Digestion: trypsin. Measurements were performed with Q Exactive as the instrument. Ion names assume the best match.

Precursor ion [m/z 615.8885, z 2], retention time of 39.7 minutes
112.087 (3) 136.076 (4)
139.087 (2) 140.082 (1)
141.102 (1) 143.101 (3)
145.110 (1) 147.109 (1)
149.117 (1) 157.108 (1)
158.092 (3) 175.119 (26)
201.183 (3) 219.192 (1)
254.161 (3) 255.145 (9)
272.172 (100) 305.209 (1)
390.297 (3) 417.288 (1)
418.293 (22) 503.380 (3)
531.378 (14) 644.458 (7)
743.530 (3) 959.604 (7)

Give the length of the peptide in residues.
It contains 8 residues.

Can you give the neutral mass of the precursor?
1229.762 Da = 2 × (m/z − 1.00728).

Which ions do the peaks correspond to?
imm. R-NH3 112.087
y1-H2O 157.108
y1-NH3 158.092
y1 175.119
y2-H2O 254.161
y2-NH3 255.145
y2 272.172
whole tag 305.209
a1 390.297
b1 418.293
a2 503.380
b2 531.378
b3 644.458
b4 743.530
b6 959.604

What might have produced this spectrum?
(itraq8)-LLIVTDPR - 98%